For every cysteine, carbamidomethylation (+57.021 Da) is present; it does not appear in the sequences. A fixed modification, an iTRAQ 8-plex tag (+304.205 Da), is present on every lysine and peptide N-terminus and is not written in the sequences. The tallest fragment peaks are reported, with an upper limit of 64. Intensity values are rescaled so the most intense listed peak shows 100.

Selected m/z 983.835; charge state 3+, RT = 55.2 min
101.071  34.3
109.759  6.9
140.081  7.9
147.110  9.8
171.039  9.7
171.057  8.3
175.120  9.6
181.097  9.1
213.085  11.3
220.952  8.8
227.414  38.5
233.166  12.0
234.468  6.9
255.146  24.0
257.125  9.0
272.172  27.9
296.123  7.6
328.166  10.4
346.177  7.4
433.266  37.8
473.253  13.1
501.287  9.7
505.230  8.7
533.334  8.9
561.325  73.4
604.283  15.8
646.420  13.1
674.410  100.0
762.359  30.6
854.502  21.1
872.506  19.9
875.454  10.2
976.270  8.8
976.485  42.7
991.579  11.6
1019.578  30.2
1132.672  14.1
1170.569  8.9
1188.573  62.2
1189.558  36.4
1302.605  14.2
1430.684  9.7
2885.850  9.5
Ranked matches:
1. QQLPTFLQQMQNPDTLSAMSNPR (0.99)
Chemical formula: C119[13C]7H205N36[15N]O40S2
Calculated mass: 2948.4791 Da
Backbone bonds with an ion: 16 of 22
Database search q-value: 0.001
Protein match: Ubiquilin 1 (UBQLN1, A0A452EQB9)
Position in protein: 436-458
Neutral mass: 2948.483 Da
Order not shown by the fragments: P4-T5, Q8-M10, P13-D14, S17-A18, S20-N21
Peak annotations:
101.071  34.3 immonium Q
109.759  6.9 ?
140.081  7.9 ?
147.110  9.8 ?
171.039  9.7 ?
171.057  8.3 ?
175.120  9.6 y1
181.097  9.1 ?
213.085  11.3 ?
220.952  8.8 ?
227.414  38.5 ?
233.166  12.0 ?
234.468  6.9 ?
255.146  24.0 y2-NH3
257.125  9.0 int(QQ)
272.172  27.9 y2
296.123  7.6 ?
328.166  10.4 int(PTF-H2O)
346.177  7.4 int(PTF)
433.266  37.8 b1
473.253  13.1 y4
501.287  9.7 ?
505.230  8.7 ?
533.334  8.9 a2
561.325  73.4 b2
604.283  15.8 y5
646.420  13.1 a3
674.410  100.0 b3
762.359  30.6 y7
854.502  21.1 b5-H2O
872.506  19.9 b5
875.454  10.2 y8
976.270  8.8 ?
976.485  42.7 y9
991.579  11.6 ?
1019.578  30.2 b6
1132.672  14.1 b7
1170.569  8.9 y11-H2O
1188.573  62.2 y11
1189.558  36.4 ?
1302.605  14.2 y12
1430.684  9.7 y13
2885.850  9.5 ?

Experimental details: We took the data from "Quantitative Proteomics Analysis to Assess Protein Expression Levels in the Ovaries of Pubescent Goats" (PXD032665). The sample was obtained from Capra hircus. The sample: strain: Anhui white goat; material: ovary; itraq mix: prepubertal and pubertal ovaries. Digestion enzyme: trypsin. The instrument used was Q Exactive HF.